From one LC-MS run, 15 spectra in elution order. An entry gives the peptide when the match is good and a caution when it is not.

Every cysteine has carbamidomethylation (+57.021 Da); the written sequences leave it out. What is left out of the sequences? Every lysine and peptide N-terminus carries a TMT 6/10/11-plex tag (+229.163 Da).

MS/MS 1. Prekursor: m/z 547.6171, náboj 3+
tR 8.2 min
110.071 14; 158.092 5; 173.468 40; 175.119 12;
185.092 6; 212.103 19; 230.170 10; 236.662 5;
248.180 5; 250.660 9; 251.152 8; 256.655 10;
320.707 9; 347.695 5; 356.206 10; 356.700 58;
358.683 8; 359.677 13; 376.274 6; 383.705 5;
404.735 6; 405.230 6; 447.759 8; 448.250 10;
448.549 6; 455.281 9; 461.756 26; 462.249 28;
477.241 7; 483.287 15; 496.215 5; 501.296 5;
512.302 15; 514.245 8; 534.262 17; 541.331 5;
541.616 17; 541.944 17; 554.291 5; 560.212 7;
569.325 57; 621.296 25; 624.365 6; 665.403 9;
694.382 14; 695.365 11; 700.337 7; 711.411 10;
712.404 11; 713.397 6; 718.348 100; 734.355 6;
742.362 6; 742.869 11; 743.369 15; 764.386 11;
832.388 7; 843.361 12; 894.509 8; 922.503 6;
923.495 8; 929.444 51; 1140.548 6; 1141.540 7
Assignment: RNPN(+0.98)PNPSGSTGGR
Reliability: toss-up, 60%
Close rivals: RN(+0.98)PNPNPSGSTGGR (long shot, 35%)
Matched peaks, assuming the first:
* 175.119 = y1 +R
* 477.241 = y5
* 534.262 = y6 +G
* 621.296 = y7 +S
* 718.348 = y8 +P
* 359.677 = y8 2+
* 832.388 = y9 +N
* 929.444 = y10 +P
* 250.660 = b2 2+ +RN
* 356.700 = b4 2+ +PN(+0.98)
* 405.230 = b5 2+ +P
* 923.495 = b6 +N
* 462.249 = b6 2+
* 554.291 = b8 2+ +PS
* 158.092 = y1-NH3
* 700.337 = y8-H2O
* 483.287 = b2-NH3
* 694.382 = b4-H2O
* 695.365 = b4-NH3
* 347.695 = b4-H2O 2+
* 541.616 = precursor-H2O 3+
* 541.944 = precursor-NH3 3+
* 185.092 = internal PS
* 212.103 = internal NP
* 230.170 = intact tag

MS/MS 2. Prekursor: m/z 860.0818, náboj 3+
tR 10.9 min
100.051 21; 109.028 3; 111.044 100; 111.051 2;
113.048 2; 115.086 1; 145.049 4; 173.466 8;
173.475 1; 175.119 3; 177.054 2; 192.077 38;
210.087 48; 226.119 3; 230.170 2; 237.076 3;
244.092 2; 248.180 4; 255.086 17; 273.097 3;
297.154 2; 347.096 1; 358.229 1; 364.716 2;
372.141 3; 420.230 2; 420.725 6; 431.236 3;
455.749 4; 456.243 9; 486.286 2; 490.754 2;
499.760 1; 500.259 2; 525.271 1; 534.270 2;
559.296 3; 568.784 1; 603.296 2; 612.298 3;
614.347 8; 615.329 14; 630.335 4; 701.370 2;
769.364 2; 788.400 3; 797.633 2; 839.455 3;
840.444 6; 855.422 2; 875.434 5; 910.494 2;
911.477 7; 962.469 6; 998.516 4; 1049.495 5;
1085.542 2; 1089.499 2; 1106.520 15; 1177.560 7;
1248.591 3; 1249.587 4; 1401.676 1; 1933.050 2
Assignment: QQQ(+0.98)PQASSSSAAAGSSSSAAQQQR
Reliability: toss-up, 60%
Close rivals: QQQPQ(+0.98)ASSSSAAAGSSSSAAQQQR (long shot, 35%)
Matched peaks, assuming the first:
* 175.119 = y1 +R
* 431.236 = y3 +QQ
* 559.296 = y4 +Q
* 630.335 = y5 +A
* 701.370 = y6 +A
* 788.400 = y7 +S
* 875.434 = y8 +S
* 962.469 = y9 +S
* 1049.495 = y10 +S
* 1106.520 = y11 +G
* 1177.560 = y12 +A
* 1248.591 = y13 +A
* 358.229 = b1 +Q
* 486.286 = b2 +Q
* 615.329 = b3 +Q(+0.98)
* 840.444 = b5 +PQ
* 911.477 = b6 +A
* 998.516 = b7 +S
* 1085.542 = b8 +S
* 1401.676 = b12
* 1089.499 = y11-NH3
* 297.154 = internal PQA
* 230.170 = intact tag
* 1249.587 = y13 iso1

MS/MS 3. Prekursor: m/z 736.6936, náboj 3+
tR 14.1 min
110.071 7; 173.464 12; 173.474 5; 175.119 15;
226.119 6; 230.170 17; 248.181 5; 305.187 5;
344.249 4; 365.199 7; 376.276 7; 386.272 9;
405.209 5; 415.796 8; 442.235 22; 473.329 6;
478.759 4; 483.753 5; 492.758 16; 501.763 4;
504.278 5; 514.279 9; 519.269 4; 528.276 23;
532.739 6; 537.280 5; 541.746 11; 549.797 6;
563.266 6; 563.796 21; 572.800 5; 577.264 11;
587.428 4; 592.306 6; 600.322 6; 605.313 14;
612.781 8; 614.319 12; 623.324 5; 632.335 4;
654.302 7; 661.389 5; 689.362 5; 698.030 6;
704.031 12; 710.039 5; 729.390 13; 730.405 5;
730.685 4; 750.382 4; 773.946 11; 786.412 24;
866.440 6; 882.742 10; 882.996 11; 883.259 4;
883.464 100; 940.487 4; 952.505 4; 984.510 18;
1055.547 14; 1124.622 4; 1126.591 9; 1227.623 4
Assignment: RPGS(+79.97)SSSNAATPGPQVTER
Reliability: likely, 75%
Close rivals: RPGSSS(+79.97)SNAATPGPQVTER (long shot, 10%); RPGSS(+79.97)SSNAATPGPQVTER (long shot, 5%); RPGSSSS(+79.97)NAATPGPQVTER (long shot, 5%)
Matched peaks, assuming the first:
* 175.119 = y1 +R
* 405.209 = y3 +TE
* 504.278 = y4 +V
* 632.335 = y5 +Q
* 729.390 = y6 +P
* 365.199 = y6 2+
* 786.412 = y7 +G
* 883.464 = y8 +P
* 442.235 = y8 2+
* 984.510 = y9 +T
* 492.758 = y9 2+
* 1055.547 = y10 +A
* 528.276 = y10 2+
* 1126.591 = y11 +A
* 563.796 = y11 2+
* 386.272 = b1 +R
* 541.746 = b8 2+
* 577.264 = b9 2+ +A
* 612.781 = b10 2+ +A
* 866.440 = y8-NH3
* 483.753 = y9-H2O 2+
* 519.269 = y10-H2O 2+
* 305.187 = b4-H3PO4 2+
* 532.739 = b8-H2O 2+
* 1227.623 = b11-H3PO4
* 654.302 = b11-H2O 2+
* 704.031 = precursor-H3PO4 3+
* 730.685 = precursor-H2O 3+
* 226.119 = internal PQ
* 230.170 = intact tag

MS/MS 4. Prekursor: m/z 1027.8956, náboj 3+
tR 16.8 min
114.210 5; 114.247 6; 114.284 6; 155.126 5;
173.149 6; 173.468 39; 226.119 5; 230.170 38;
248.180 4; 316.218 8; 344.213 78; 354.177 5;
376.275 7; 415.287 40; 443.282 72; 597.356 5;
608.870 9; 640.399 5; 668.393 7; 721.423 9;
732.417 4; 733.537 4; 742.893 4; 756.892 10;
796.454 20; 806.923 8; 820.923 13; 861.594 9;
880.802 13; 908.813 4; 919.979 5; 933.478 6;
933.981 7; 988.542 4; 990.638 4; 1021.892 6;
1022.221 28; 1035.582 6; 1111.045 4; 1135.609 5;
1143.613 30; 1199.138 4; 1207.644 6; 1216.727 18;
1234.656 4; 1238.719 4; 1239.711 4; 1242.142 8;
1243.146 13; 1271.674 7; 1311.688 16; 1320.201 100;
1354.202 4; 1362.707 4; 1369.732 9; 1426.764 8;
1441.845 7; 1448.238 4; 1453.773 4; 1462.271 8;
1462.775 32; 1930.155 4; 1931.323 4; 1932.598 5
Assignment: unknown

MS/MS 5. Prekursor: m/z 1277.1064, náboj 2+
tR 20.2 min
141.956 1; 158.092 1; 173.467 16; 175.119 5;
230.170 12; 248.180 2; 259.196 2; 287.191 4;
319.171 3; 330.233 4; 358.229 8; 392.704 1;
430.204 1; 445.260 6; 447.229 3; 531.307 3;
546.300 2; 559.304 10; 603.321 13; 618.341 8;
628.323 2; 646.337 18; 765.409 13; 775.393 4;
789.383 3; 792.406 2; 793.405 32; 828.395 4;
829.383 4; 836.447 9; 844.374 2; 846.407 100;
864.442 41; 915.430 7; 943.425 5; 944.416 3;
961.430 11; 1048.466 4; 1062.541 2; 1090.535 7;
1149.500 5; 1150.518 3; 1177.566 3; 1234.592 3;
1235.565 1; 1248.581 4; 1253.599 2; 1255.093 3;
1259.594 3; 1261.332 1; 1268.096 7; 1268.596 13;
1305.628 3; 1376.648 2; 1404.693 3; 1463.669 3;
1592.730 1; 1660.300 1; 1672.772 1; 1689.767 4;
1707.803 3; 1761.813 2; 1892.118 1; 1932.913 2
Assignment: GASNSFAPESGAVTSN(+0.98)GGEGVQGSR
Reliability: near certain, 99%
Error: +1.6 ppm
Matched peaks:
* 175.119 = y1 +R
* 319.171 = y3 +GS
* 447.229 = y4 +Q
* 546.300 = y5 +V
* 603.321 = y6 +G
* 789.383 = y8 +GE
* 846.407 = y9 +G
* 961.430 = y10 +N(+0.98)
* 1048.466 = y11 +S
* 1248.581 = y13 +VT
* 1376.648 = y15 +GA
* 1463.669 = y16 +S
* 1689.767 = y18 +PE
* 287.191 = b1 +G
* 358.229 = b2 +A
* 445.260 = b3 +S
* 559.304 = b4 +N
* 646.337 = b5 +S
* 793.405 = b6 +F
* 864.442 = b7 +A
* 1090.535 = b9 +PE
* 1177.566 = b10 +S
* 1234.592 = b11 +G
* 1305.628 = b12 +A
* 1404.693 = b13 +V
* 1707.803 = b16 +TSN(+0.98)
* 158.092 = y1-NH3
* 430.204 = y4-NH3
* 828.395 = y9-H2O
* 829.383 = y9-NH3
* 943.425 = y10-H2O
* 628.323 = b5-H2O
* 775.393 = b6-H2O
* 259.196 = a1
* 330.233 = a2
* 531.307 = a4
* 618.341 = a5
* 765.409 = a6
* 836.447 = a7
* 1062.541 = a9
* 1268.096 = precursor-H2O 2+
* 1268.596 = precursor-NH3 2+
* 230.170 = intact tag

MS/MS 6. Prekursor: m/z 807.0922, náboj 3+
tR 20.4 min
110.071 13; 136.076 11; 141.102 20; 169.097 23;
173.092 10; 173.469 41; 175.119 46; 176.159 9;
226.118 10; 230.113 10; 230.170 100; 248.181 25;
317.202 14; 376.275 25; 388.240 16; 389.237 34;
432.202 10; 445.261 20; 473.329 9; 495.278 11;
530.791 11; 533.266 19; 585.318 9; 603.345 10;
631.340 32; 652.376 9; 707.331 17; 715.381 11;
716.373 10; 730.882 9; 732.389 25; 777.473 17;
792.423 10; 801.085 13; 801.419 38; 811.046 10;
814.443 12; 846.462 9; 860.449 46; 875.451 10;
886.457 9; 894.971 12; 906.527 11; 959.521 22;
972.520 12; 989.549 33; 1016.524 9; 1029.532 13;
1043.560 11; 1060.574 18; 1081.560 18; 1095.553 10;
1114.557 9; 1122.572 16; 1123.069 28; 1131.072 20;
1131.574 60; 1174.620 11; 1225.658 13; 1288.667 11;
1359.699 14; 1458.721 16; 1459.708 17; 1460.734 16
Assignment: SVASPAGTGTATTAAIDIPM(+15.99)SPR at M+2
Reliability: toss-up, 40%
Close rivals: none of these (toss-up, 60%)
Matched peaks:
* 175.119 = y1 +R
* 716.373 = y6
* 1288.667 = y12
* 1359.699 = y13 +A
* 1460.734 = y14 +T
* 730.882 = y14 2+
* 317.202 = b1 +S
* 652.376 = y6-CH4SO
* 230.170 = intact tag

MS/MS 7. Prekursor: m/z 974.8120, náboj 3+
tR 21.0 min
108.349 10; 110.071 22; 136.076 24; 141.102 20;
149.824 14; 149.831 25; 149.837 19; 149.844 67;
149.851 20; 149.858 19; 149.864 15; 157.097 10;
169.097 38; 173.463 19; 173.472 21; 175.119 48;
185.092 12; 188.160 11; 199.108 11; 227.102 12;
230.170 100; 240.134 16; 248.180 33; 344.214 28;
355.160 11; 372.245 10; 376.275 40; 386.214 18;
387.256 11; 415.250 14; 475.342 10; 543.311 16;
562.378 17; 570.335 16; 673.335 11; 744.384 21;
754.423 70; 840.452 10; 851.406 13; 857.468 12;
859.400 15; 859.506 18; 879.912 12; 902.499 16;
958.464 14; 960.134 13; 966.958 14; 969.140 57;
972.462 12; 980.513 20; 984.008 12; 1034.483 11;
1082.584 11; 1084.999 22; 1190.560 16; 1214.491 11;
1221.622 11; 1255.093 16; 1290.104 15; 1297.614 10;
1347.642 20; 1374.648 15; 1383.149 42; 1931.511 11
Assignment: no peptide assigned

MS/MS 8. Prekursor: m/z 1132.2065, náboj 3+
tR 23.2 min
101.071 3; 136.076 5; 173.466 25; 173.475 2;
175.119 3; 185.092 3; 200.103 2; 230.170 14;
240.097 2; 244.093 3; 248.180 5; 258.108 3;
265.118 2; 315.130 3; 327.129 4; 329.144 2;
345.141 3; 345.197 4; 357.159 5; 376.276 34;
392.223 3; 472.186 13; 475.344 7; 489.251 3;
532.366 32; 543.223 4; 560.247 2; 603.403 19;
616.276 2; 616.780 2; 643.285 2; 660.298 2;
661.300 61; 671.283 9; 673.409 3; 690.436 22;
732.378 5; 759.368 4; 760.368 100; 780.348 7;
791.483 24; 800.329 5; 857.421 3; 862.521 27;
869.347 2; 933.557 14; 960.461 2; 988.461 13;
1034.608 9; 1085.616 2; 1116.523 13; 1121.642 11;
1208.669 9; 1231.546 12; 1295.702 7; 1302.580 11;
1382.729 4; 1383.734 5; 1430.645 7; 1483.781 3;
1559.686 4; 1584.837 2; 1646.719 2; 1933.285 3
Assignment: DGSGDVPMQDAQESYTTSSSSTAATSAGVK at M+1
Reliability: near certain, 99%
Matched peaks:
* 376.276 = y1 +K
* 475.344 = y2 +V
* 532.366 = y3 +G
* 603.403 = y4 +A
* 690.436 = y5 +S
* 791.483 = y6 +T
* 862.521 = y7 +A
* 933.557 = y8 +A
* 1034.608 = y9 +T
* 1121.642 = y10 +S
* 1208.669 = y11 +S
* 1295.702 = y12 +S
* 1382.729 = y13 +S
* 1483.781 = y14 +T
* 1584.837 = y15 +T
* 345.197 = b1 +D
* 489.251 = b3 +GS
* 661.300 = b5 +GD
* 760.368 = b6 +V
* 857.421 = b7 +P
* 988.461 = b8 +M
* 1116.523 = b9 +Q
* 1231.546 = b10 +D
* 1302.580 = b11 +A
* 1430.645 = b12 +Q
* 1559.686 = b13 +E
* 1646.719 = b14 +S
* 673.409 = y5-NH3
* 643.285 = b5-H2O
* 732.378 = a6
* 960.461 = a8
* 200.103 = internal AQ
* 240.097 = internal QE-H2O
* 244.093 = internal QD
* 258.108 = internal QE
* 265.118 = internal YT
* 315.130 = internal QDA
* 327.129 = internal QES-H2O
* 329.144 = internal AQE
* 345.141 = internal QES
* 357.159 = internal PMQ
* 472.186 = internal PMQD
* 543.223 = internal PMQDA
* 671.283 = internal PMQDAQ
* 101.071 = imm(Q)
* 136.076 = imm(Y)
* 230.170 = intact tag
* 1383.734 = y13 iso1

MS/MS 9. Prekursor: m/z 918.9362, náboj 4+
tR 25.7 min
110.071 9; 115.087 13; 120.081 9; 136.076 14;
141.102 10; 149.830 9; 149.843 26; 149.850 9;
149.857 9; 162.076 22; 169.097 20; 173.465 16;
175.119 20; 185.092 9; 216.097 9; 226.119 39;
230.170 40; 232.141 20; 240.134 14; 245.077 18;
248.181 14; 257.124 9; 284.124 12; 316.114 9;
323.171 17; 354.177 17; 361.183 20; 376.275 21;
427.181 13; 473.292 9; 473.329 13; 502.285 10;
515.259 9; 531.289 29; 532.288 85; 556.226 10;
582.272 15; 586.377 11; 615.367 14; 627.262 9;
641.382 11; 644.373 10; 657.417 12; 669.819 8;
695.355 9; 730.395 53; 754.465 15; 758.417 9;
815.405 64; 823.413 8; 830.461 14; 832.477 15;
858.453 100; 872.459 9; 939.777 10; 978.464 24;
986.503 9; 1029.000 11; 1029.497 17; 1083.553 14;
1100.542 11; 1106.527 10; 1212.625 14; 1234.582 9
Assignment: GQSLDQPQQ(+0.98)SQ(+0.98)TSPPQMQLQQQYPGEPPYR
Reliability: long shot, 15%
Close rivals: GQSLDQPQQ(+0.98)SQTSPPQMQ(+0.98)LQQQYPGEPPYR (long shot, 10%); GQSLDQPQQ(+0.98)SQTSPPQMQLQ(+0.98)QQYPGEPPYR (long shot, 10%); GQSLDQPQQ(+0.98)SQTSPPQ(+0.98)MQLQQQYPGEPPYR (long shot, 10%); none of these (toss-up, 55%)
Matched peaks, assuming the first:
* 175.119 = y1 +R
* 532.288 = y4 +PPY
* 815.405 = y7 +PGE
* 978.464 = y8 +Y
* 1106.527 = y9 +Q
* 1234.582 = y10 +Q
* 1029.000 = y17 2+
* 502.285 = b3 +GQS
* 615.367 = b4 +L
* 730.395 = b5 +D
* 858.453 = b6 +Q
* 515.259 = y4-NH3
* 830.461 = a6
* 284.124 = internal PGE
* 323.171 = internal PPQ
* 354.177 = internal QPQ
* 582.272 = internal PPQMQ
* 695.355 = internal PPQMQL
* 136.076 = imm(Y)
* 230.170 = intact tag
* 1029.497 = y17 2+ iso1

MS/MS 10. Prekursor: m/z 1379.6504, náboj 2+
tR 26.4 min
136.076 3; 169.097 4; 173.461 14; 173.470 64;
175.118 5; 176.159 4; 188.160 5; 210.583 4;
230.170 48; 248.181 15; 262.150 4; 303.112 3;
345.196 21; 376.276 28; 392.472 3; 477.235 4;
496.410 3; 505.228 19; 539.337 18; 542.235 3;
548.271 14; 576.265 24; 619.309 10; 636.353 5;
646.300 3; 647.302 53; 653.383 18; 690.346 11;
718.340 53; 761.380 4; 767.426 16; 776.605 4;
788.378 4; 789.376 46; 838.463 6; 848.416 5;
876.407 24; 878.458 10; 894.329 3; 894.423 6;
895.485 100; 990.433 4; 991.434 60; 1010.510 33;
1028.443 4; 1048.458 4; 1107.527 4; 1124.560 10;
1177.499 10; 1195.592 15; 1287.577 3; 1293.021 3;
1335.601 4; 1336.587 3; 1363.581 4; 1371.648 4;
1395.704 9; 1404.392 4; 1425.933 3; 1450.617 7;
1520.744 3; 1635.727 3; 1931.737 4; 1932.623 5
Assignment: DCAAAASN(+0.98)GEWSIANN(+0.98)GANNYK
Reliability: near certain, 99%
Error: +5.7 ppm
Matched peaks:
* 376.276 = y1 +K
* 539.337 = y2 +Y
* 653.383 = y3 +N
* 767.426 = y4 +N
* 838.463 = y5 +A
* 895.485 = y6 +G
* 1010.510 = y7 +N(+0.98)
* 1124.560 = y8 +N
* 1195.592 = y9 +A
* 1395.704 = y11 +SI
* 345.196 = b1 +D
* 505.228 = b2 +C
* 576.265 = b3 +A
* 647.302 = b4 +A
* 718.340 = b5 +A
* 789.376 = b6 +A
* 876.407 = b7 +S
* 991.434 = b8 +N(+0.98)
* 1048.458 = b9 +G
* 1177.499 = b10 +E
* 1363.581 = b11 +W
* 1450.617 = b12 +S
* 636.353 = y3-NH3
* 878.458 = y6-NH3
* 1107.527 = y8-NH3
* 477.235 = a2
* 548.271 = a3
* 619.309 = a4
* 690.346 = a5
* 761.380 = a6
* 848.416 = a7
* 303.112 = internal CAA
* 136.076 = imm(Y)
* 230.170 = intact tag

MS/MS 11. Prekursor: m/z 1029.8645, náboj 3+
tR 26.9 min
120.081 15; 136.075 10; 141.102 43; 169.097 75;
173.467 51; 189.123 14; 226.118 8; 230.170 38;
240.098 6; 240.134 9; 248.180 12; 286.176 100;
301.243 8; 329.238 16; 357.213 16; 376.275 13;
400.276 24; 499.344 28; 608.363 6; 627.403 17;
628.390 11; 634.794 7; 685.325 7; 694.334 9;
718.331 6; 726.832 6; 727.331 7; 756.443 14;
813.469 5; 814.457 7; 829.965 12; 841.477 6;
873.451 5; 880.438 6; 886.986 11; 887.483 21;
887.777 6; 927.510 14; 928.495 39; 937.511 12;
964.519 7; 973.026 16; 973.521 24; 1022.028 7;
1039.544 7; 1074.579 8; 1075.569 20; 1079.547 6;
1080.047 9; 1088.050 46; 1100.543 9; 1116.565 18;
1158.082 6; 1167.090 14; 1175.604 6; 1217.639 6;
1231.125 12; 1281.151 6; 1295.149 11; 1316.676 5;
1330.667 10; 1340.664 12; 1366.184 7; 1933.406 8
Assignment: VAVQEGN(+0.98)FPEKDTANN(+0.98)GTQQAAAPAV
Reliability: likely, 80%
Close rivals: VAVQEGN(+0.98)FPEKDTAN(+0.98)NGTQQAAAPAV (long shot, 10%); VAVQEGNFPEKDTAN(+0.98)N(+0.98)GTQQAAAPAV (long shot, 5%)
Matched peaks, assuming the first:
* 189.123 = y2 +AV
* 286.176 = y3 +P
* 357.213 = y4 +A
* 329.238 = b1 +V
* 400.276 = b2 +A
* 499.344 = b3 +V
* 627.403 = b4 +Q
* 756.443 = b5 +E
* 813.469 = b6 +G
* 928.495 = b7 +N(+0.98)
* 1075.569 = b8 +F
* 829.965 = b11 2+ +PEK
* 887.483 = b12 2+ +D
* 973.521 = b14 2+ +TA
* 1088.050 = b16 2+ +NN(+0.98)
* 1116.565 = b17 2+ +G
* 1167.090 = b18 2+ +T
* 1231.125 = b19 2+ +Q
* 1295.149 = b20 2+ +Q
* 1330.667 = b21 2+ +A
* 1366.184 = b22 2+ +A
* 964.519 = b14-H2O 2+
* 1022.028 = b15-NH3 2+
* 1079.547 = b16-NH3 2+
* 1158.082 = b18-H2O 2+
* 301.243 = a1
* 141.102 = internal AP-CO
* 169.097 = internal AP
* 240.134 = internal AAP
* 120.081 = imm(F)
* 230.170 = intact tag
* 1080.047 = b16-NH3 2+ iso1

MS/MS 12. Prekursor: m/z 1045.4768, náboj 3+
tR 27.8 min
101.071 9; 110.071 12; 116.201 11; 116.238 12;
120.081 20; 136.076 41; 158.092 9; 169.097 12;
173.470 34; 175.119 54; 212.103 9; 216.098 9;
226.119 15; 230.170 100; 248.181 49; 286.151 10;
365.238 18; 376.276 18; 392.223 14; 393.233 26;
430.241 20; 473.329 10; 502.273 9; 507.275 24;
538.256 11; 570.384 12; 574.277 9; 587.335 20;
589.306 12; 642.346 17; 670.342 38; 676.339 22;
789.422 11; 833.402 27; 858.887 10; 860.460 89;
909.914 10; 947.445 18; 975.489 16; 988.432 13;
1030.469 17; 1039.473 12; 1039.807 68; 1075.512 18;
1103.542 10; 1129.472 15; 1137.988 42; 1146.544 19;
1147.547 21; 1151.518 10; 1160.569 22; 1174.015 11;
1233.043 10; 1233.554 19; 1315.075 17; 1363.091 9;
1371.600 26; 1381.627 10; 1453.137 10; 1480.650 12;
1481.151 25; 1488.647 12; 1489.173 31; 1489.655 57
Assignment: unknown

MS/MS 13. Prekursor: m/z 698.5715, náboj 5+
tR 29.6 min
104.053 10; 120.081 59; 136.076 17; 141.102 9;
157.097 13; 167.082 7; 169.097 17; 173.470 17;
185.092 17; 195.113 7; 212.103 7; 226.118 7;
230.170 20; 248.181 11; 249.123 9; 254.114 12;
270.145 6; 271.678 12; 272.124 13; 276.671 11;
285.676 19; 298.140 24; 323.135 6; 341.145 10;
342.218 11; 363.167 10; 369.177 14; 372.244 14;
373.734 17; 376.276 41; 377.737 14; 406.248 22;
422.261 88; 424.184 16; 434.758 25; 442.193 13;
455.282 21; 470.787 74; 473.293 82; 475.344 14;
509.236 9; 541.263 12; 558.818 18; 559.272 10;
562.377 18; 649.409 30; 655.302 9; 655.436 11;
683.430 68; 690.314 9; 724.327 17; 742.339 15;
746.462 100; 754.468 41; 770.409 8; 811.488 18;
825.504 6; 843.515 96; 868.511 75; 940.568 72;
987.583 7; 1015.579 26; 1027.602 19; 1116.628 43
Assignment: AATPLAGGFTPSSSTVMPAEAGTQSPPPSSVK at M+2
Reliability: near certain, 98%
Matched peaks:
* 376.276 = y1 +K
* 475.344 = y2 +V
* 562.377 = y3 +S
* 649.409 = y4 +S
* 746.462 = y5 +P
* 373.734 = y5 2+
* 843.515 = y6 +P
* 422.261 = y6 2+
* 940.568 = y7 +P
* 470.787 = y7 2+
* 1027.602 = y8 +S
* 372.244 = b2 +AA
* 473.293 = b3 +T
* 683.430 = b5 +PL
* 754.468 = b6 +A
* 811.488 = b7 +G
* 868.511 = b8 +G
* 1015.579 = b9 +F
* 1116.628 = b10 +T
* 825.504 = y6-H2O
* 455.282 = b3-H2O
* 655.436 = a5
* 987.583 = a9
* 141.102 = internal PA-CO
* 157.097 = internal PS-CO
* 167.082 = internal PS-H2O
* 169.097 = internal PA
* 185.092 = internal PS
* 195.113 = internal PP
* 249.123 = internal FT
* 254.114 = internal PSS-H2O
* 270.145 = internal ATP
* 272.124 = internal PSS
* 298.140 = internal PAE
* 363.167 = internal GGFT
* 369.177 = internal PAEA
* 559.272 = internal PSSSTV
* 104.053 = imm(M)
* 120.081 = imm(F)
* 230.170 = intact tag

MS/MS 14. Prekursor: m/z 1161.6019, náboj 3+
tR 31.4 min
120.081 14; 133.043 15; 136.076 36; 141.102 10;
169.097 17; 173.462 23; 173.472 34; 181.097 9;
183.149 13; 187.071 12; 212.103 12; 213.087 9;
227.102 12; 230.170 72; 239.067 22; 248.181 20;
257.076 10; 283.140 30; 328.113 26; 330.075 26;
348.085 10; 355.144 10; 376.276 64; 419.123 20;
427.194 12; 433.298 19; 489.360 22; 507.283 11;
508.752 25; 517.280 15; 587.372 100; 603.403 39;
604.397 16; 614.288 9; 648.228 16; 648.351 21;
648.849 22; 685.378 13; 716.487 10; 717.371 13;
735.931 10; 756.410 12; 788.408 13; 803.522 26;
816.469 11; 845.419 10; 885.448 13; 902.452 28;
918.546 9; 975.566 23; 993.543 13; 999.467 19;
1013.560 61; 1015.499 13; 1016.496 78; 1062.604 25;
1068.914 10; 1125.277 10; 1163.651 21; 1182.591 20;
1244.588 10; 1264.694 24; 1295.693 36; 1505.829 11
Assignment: ASNTNANNPMGSLGAAAGFPIPGQPSNQPGGK at M+2
Reliability: very likely, 90%
Matched peaks:
* 376.276 = y1 +K
* 433.298 = y2 +G
* 587.372 = y4 +PG
* 1013.560 = y8
* 507.283 = y8 2+
* 1295.693 = y11 +PGQ
* 648.351 = y11 2+
* 1505.829 = y13 +PI
* 717.371 = b5
* 788.408 = b6 +A
* 902.452 = b7 +N
* 1016.496 = b8 +N
* 1244.588 = b10 +PM
* 999.467 = b8-NH3
* 212.103 = internal PGG
* 283.140 = internal PGQ
* 427.194 = internal QPSN
* 120.081 = imm(F)
* 230.170 = intact tag
* 648.849 = y11 2+ iso1

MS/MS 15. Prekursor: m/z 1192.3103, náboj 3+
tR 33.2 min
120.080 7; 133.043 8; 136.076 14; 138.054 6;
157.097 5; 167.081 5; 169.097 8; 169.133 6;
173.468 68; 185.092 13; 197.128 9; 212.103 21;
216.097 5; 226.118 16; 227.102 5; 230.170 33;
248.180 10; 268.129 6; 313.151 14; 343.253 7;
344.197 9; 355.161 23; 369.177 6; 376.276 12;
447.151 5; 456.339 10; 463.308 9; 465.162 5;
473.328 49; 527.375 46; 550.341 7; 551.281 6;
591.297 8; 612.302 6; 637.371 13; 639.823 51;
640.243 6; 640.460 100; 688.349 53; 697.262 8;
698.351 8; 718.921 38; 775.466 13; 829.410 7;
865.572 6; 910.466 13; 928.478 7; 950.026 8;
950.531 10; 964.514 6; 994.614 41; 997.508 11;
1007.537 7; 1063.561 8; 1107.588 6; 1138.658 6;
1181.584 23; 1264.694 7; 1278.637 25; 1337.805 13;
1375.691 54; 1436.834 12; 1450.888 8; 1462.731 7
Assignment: LIAIPQEPVFLPSTTSTSSPPPSSGSESSSK at M+1
Reliability: near certain, 99%
Matched peaks:
* 376.276 = y1 +K
* 463.308 = y2 +S
* 550.341 = y3 +S
* 637.371 = y4 +S
* 910.466 = y7 +GSE
* 997.508 = y8 +S
* 1181.584 = y10 +PS
* 591.297 = y10 2+
* 1278.637 = y11 +P
* 639.823 = y11 2+
* 1375.691 = y12 +P
* 688.349 = y12 2+
* 1462.731 = y13 +S
* 343.253 = b1 +L
* 456.339 = b2 +I
* 527.375 = b3 +A
* 640.460 = b4 +I
* 865.572 = b6 +PQ
* 994.614 = b7 +E
* 1337.805 = b10 +PVF
* 1450.888 = b11 +L
* 157.097 = internal PS-CO
* 167.081 = internal PS-H2O
* 169.133 = internal PV-CO
* 185.092 = internal PS
* 197.128 = internal PV
* 226.118 = internal PQ
* 227.102 = internal EP
* 344.197 = internal PVF
* 355.161 = internal PQE
* 369.177 = internal SSPP
* 551.281 = internal PQEPV
* 698.351 = internal PQEPVF
* 120.080 = imm(F)
* 230.170 = intact tag

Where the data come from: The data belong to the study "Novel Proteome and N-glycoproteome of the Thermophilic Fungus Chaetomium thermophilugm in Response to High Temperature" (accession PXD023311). The sample was sourced from Thermochaetoides thermophila. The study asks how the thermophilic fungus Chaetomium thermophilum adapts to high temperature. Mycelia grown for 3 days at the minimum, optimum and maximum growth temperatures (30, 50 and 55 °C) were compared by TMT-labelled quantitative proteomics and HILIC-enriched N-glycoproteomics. Digestion enzyme: trypsin. Recorded with HCD fragmentation (instrument: Q Exactive Plus).